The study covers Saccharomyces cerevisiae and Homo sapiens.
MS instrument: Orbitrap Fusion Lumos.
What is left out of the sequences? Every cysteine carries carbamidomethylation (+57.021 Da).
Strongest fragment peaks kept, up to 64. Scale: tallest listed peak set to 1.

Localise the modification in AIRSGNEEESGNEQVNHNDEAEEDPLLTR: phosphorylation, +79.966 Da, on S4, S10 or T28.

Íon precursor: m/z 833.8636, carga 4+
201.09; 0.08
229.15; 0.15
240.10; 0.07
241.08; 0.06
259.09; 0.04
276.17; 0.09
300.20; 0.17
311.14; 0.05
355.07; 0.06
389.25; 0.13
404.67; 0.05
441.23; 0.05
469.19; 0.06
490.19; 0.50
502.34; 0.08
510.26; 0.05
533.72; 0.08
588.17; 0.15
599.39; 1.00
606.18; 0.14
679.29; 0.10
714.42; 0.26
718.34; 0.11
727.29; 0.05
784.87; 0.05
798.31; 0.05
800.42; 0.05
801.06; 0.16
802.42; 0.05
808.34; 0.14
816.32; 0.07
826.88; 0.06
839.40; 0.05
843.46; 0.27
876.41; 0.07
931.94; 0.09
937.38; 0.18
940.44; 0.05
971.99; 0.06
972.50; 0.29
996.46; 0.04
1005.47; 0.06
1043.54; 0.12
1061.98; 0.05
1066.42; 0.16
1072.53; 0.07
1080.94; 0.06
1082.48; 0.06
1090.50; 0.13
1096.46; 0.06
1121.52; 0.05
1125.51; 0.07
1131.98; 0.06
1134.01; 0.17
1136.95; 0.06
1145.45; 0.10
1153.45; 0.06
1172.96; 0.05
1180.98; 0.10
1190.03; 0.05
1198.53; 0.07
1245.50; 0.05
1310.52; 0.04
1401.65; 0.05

Evidence: b8 at 937.38, b9 at 1066.42 and y20++ at 1134.01. Fits S4. Does not fit S10. The ion evidence from y5 at 599.39, y7 at 843.46 and y8 at 972.50 matches a modified S4 and not a modification on T28. The site is S4: AIRS[Phospho]GNEEESGNEQVNHNDEAEEDPLLTR.

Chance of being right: 99%
Fragment assignments: internal EA = 201.09 | internal EE-H2O = 241.08 | internal EE = 259.09 | y2 = 276.17 | y5++ = 300.20 | y3 = 389.25 | b7++ = 404.67 | b8++ = 469.19 | y4 = 502.34 | b9++ = 533.72 | y5 = 599.39 | b6 = 679.29 | y6 = 714.42 | b13++ = 727.29 | b7 = 808.34 | y14++ = 826.88 | b8-H3PO4 = 839.40 | y7 = 843.46 | y15++ = 876.41 | y16-NH3++ = 931.94 | b8 = 937.38 | y16++ = 940.44 | y8 = 972.50 | y9 = 1043.54 | y18++ = 1061.98 | b9 = 1066.42 | b19++ = 1080.94 | y19++ = 1090.50 | b20-H3PO4++ = 1096.46 | y20-NH3++ = 1125.51 | b21-H3PO4++ = 1131.98 | y20++ = 1134.01 | b20-NH3++ = 1136.95 | b20++ = 1145.45 | b10 = 1153.45 | b21++ = 1180.98 | y21-NH3++ = 1190.03 | y21++ = 1198.53 | b22++ = 1245.50 | y12 = 1401.65